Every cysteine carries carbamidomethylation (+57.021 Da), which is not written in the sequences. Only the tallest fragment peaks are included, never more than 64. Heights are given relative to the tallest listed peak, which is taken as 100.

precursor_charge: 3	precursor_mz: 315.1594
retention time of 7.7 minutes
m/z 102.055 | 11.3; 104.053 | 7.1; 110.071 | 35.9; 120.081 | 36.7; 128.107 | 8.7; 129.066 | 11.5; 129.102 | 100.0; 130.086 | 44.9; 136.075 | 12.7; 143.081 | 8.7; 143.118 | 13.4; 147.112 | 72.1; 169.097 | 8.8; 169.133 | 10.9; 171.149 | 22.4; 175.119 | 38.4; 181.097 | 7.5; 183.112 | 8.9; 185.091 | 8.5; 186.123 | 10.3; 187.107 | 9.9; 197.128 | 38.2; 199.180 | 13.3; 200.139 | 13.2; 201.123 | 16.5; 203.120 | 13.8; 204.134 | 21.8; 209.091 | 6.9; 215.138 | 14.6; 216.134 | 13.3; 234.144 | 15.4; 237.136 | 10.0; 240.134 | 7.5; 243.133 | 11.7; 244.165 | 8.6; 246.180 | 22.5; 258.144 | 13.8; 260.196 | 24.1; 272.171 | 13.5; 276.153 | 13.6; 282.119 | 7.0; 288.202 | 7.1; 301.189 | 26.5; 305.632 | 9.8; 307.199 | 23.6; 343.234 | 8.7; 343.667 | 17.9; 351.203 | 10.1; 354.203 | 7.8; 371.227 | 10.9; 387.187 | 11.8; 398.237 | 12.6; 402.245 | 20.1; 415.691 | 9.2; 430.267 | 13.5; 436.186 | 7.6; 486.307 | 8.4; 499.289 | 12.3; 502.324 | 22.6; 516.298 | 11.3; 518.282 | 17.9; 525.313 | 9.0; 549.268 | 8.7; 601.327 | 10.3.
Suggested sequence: IGSHLCEK [very strong]
Modifications: only the fixed ones; Formula: C39H66N12O13S; Calculated monoisotopic mass: 942.4593 Da; Precursor mass error: -3.1 ppm; Share of listed intensity explained: 35%; Backbone bonds with an ion: 7 of 7; Observed mass: 942.456 Da; Specificity: one end was not made by the enzyme
Ion assignments: 102.06 [immonium E]; 110.07 [immonium H]; 129.10 [y1-H2O+]; 130.09 [y1-NH3+]; 143.12 [a2+]; 147.11 [y1+]; 240.13 [b3-H2O+]; 258.14 [b3+]; 276.15 [y2+]; 282.12 [internal-GSH]; 343.67 [y5++]; 387.19 [y6++]; 415.69 [y7++]; 436.19 [y3+]; 549.27 [y4+]

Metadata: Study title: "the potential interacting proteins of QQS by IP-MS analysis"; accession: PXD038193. The material is from Arabidopsis thaliana. Recorded for this sample: material: anthers; time: flower stage 12-15; genotype: wild type; extract: anti-FLAG immunoprecipitation. The protease here was trypsin. Instrument: LTQ (fragmentation by HCD).